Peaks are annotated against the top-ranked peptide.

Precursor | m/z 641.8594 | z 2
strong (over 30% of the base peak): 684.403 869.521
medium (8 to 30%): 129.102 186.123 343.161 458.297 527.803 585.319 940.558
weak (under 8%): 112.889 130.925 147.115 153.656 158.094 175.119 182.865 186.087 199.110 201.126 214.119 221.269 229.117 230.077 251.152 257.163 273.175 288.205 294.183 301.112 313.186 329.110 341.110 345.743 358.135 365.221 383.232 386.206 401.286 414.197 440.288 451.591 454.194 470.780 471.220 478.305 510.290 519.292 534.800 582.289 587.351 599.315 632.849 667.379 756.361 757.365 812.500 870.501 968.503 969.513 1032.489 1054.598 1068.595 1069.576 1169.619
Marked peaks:
175.119: y1
288.205: y2
401.286: y3
587.351: y5
684.403: y6
812.500: y7
869.521: y8
940.558: y9
470.780: y9++
1054.598: y10
527.803: y10++
1169.619: y11
585.319: y11++
229.117: b2
343.161: b3
414.197: b4
471.220: b5
599.315: b6
158.094: y1-NH3
667.379: y6-NH3
519.292: y10-NH3++
454.194: b5-NH3
582.289: b6-NH3
201.126: a2
386.206: a4
632.849: precursor-H2O++
186.087: int(NA)
186.123: int(GK)
230.077: int(DN)
301.112: int(DNA)
358.135: int(DNAG)
510.290: int(PGEIL)
Sequence: IDNAGKPGEILR (near certain, 99%)
Modifications: none | Molecular formula: C55H95N17O18 | Mass error: +0.1 ppm | Explained intensity: 70% | Cleavages seen: 10 of 11 | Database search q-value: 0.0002 | Protein's organism: Saccharomyces cerevisiae | Precursor neutral mass: 1281.704 Da | Cleavage: one end was not made by the enzyme | Order not shown by the fragments: G8-E9

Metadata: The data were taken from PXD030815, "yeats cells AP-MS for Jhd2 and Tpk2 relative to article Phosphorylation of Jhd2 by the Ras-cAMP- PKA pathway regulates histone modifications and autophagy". Sample: Saccharomyces cerevisiae. Recorded for this sample: material: affinity-purified protein complexes from cell lysate; medium: YPD rich medium; time: grown to OD600 1.0; extract: anti-FLAG or IgG bead affinity purification, on-bead trypsin digest. Proteins were cut into peptides with trypsin. The instrument in this experiment was Q Exactive HF; ions were fragmented by HCD.